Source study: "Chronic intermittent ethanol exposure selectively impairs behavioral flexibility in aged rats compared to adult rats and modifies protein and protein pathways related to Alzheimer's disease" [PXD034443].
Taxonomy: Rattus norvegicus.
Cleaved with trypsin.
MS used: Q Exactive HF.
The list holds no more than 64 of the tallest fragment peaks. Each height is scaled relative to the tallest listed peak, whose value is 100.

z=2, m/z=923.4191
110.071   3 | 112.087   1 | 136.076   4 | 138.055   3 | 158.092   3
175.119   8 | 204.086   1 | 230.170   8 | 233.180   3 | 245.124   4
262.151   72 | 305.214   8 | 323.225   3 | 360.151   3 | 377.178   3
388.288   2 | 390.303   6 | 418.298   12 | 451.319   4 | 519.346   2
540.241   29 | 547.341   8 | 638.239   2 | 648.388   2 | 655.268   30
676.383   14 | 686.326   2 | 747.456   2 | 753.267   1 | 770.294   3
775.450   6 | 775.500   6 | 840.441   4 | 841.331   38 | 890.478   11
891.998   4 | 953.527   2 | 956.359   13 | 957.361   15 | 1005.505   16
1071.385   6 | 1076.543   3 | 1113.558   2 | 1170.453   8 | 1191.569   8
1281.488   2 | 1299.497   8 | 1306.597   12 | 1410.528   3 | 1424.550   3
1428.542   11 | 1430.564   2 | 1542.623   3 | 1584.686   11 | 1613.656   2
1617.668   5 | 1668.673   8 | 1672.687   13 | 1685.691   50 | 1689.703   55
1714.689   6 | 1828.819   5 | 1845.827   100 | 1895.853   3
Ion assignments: 1845.83 parent, 262.15 y2, 841.33 y7, 655.27 y5, 540.24 y4, 1005.51 b6, 957.36 y8 isotope, 676.38 b3, 956.36 y8, 418.30 b1, 1306.60 b9, 890.48 b5, 1428.54 y12, 1584.69 b11, 1170.45 y10, 1299.50 y11, 547.34 b2, 175.12 y1, 1191.57 b8, 305.21 cleaved tag, 775.45 b4, 1071.39 y9, 390.30 a1, 245.12 y2-NH3, 136.08 Imm-Y, 158.09 y1-NH3, 770.29 y6, 1410.53 y12-H2O, 1076.54 b7, 360.15 y3-NH3, 377.18 y3, 648.39 a3, 638.24 y5-NH3, 1281.49 y11-H2O, 519.35 a2, 747.46 a4, 112.09 Imm-R-NH3, 753.27 y6-NH3
Assignment: [TMTpro]-LEEVDDADDYDSR 0.99
Precursor error: -0.0 ppm
Intensity explained: 71%
Bonds covered: 12 of 12
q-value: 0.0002
Order taken from the database: none